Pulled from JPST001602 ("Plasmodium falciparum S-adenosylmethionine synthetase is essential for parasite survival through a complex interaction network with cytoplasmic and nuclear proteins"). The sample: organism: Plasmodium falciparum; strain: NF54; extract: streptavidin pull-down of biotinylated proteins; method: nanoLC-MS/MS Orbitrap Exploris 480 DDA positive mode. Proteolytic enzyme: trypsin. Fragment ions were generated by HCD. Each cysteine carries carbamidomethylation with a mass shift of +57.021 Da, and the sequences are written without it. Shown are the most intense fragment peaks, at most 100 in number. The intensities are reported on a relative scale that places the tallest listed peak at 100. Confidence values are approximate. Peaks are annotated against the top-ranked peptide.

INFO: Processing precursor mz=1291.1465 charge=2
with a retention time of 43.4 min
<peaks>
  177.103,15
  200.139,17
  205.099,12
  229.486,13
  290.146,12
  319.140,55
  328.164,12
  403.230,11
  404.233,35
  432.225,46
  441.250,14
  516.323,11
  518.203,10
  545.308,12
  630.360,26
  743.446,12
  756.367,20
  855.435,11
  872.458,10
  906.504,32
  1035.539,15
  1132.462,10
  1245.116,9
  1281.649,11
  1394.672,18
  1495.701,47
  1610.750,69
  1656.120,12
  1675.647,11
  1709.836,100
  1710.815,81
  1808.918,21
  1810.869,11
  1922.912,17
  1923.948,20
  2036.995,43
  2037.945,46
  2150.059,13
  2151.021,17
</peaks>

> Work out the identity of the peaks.
290.146 (y2 +DR), 403.230 (y3 +I), 516.323 (y4 +L), 630.360 (y5 +N), 743.446 (y6 +I), 906.504 (y7 +Y), 1035.539 (y8 +E), 1394.672 (y11 +NNM), 1495.701 (y12 +T), 1610.750 (y13 +D), 1709.836 (y14 +V), 1808.918 (y15 +V), 1922.912 (y16 +N), 2036.995 (y17 +N), 2150.059 (y18 +I), 205.099 (b2 +GF), 319.140 (b3 +N), 432.225 (b4 +I), 545.308 (b5 +I), 872.458 (b8 +NNV), 756.367 (b7-NH3), 855.435 (b8-NH3), 177.103 (a2), 404.233 (a4), 328.164 (int. NNV)

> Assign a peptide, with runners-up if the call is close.
GFNIINNVVDTNNMEYINLIDR
Reliability: 0.99

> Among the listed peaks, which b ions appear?
b2, b3, b4, b5 and b8.

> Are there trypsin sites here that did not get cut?
Missed cleavages: none.

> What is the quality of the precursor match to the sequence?
Calculated m/z: 1291.1394; error: +5.5 ppm.

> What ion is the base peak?
The m/z 1709.836 peak is y14, meaning the last 14 residues (VDTNNMEYINLIDR), charge 1+.